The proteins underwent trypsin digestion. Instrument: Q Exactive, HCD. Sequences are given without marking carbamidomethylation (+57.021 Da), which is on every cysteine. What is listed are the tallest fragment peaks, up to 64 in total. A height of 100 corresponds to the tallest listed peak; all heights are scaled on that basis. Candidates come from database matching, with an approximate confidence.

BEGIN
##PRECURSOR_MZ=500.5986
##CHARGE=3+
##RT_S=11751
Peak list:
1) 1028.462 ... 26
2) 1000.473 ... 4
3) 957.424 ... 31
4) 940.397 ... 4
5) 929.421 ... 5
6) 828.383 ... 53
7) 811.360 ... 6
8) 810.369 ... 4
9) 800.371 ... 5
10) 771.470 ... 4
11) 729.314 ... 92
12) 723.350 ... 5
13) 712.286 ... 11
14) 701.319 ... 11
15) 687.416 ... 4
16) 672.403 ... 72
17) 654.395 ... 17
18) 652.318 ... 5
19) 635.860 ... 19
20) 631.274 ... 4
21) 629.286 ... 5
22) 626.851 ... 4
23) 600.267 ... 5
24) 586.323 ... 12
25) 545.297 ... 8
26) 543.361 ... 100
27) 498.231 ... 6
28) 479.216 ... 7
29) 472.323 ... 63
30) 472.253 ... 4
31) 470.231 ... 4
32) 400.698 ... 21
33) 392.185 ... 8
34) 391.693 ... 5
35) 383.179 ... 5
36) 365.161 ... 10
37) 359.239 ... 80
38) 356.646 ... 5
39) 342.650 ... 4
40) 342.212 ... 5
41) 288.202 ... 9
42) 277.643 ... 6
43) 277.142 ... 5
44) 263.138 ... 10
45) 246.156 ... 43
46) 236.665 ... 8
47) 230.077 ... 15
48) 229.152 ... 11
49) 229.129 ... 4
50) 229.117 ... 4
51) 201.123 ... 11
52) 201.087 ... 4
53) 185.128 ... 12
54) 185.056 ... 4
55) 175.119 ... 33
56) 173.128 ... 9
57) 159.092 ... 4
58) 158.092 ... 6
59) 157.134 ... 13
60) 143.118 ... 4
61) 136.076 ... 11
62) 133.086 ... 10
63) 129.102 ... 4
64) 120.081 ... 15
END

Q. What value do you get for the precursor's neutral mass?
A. 1498.774 Da = 3 × (m/z − 1.00728).

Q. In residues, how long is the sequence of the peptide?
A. A total of 13 residues.

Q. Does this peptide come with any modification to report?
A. No.

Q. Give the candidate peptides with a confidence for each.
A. DNVRDEVEALLAR
Chance of being right: 0.99

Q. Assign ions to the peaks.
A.
int AL-CO: 157.134
y1-NH3+: 158.092
y1+: 175.119
int AL: 185.128
int EA: 201.087
int EV-CO: 201.123
int EV: 229.117
y2-NH3+: 229.129
b2+: 230.077
y4++: 236.665
y2+: 246.156
y3-NH3+: 342.212
b6-NH3++: 356.646
y3+: 359.239
b6++: 365.161
y4+: 472.323
b8++: 479.216
y5+: 543.361
y10++: 586.323
b5+: 600.267
y11-H2O++: 626.851
y11++: 635.860
y6-H2O+: 654.395
y6+: 672.403
a6+: 701.319
b6-NH3+: 712.286
b6+: 729.314
y7+: 771.470
b7-H2O+: 810.369
b7-NH3+: 811.360
b7+: 828.383
b8-NH3+: 940.397
b8+: 957.424
a9+: 1000.473
b9+: 1028.462

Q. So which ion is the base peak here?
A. At m/z 543.361 the ion is y5+, which denotes the last 5 residues (ALLAR), charge 1+.

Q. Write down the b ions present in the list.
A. b2, b5, b6, b7, b8 and b9.